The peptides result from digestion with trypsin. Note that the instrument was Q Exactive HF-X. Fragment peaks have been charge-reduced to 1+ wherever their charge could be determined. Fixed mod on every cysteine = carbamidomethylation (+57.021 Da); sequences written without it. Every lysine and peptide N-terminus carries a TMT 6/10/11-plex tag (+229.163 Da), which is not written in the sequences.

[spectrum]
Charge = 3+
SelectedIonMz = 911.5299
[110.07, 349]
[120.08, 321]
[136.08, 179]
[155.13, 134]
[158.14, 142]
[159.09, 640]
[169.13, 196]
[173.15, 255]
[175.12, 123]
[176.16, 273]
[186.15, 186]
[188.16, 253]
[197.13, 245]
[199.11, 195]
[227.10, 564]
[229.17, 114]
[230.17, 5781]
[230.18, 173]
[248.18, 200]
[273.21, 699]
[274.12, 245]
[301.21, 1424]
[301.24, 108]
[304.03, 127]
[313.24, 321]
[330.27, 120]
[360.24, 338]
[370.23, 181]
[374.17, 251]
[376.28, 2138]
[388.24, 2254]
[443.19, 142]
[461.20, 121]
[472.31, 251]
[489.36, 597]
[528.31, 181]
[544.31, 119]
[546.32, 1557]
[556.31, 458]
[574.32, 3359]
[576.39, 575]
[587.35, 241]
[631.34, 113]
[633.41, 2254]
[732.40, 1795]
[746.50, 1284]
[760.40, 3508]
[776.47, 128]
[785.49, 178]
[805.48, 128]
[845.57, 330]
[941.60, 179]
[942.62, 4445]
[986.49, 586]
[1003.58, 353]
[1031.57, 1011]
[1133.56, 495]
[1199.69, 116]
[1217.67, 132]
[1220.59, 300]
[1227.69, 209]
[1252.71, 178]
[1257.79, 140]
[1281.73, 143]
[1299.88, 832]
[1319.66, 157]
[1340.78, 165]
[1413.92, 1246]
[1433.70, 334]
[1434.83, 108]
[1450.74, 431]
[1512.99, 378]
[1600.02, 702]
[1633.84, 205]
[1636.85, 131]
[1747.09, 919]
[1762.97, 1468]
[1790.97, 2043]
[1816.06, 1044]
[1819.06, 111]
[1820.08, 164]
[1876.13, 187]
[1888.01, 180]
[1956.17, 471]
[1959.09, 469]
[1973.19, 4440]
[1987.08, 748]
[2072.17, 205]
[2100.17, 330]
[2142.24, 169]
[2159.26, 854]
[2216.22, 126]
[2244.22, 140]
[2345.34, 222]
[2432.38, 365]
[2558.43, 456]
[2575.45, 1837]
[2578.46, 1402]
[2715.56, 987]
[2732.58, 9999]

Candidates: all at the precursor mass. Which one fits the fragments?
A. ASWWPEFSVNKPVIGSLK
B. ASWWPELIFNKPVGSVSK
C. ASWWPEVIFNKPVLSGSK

Answer: A
Matched b and y ions per candidate: 31 for A, 12 for B and 12 for C.

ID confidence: almost certain, 99%
Peak annotations:
120.08: imm(F)
159.09: imm(W)
169.13: internal PV-CO
197.13: internal PV
199.11: internal PE-CO
227.10: internal PE
230.17: cleaved tag
273.21: a1
274.12: internal SW
301.21: b1
360.24: a2
370.23: b2-H2O
374.17: internal PEF
376.28: y1
388.24: b2
461.20: internal PEFS
472.31: internal NK
489.36: y2
546.32: a3
556.31: b3-H2O
574.32: b3
576.39: y3
633.41: y4
732.40: a4
746.50: y5
760.40: b4
845.57: y6
942.62: y7
986.49: b6
1133.56: b7
1220.59: b8
1299.88: y8
1319.66: b9
1413.92: y9
1433.70: b10
1512.99: y10
1600.02: y11
1747.09: y12
1762.97: a11
1790.97: b11
1876.13: y13
1888.01: b12
1956.17: y14-NH3
1959.09: a13
1973.19: y14
1987.08: b13
2072.17: a14
2100.17: b14
2142.24: y15-NH3
2159.26: y15
2216.22: a16
2244.22: b16
2345.34: y16
2432.38: y17
2732.58: precursor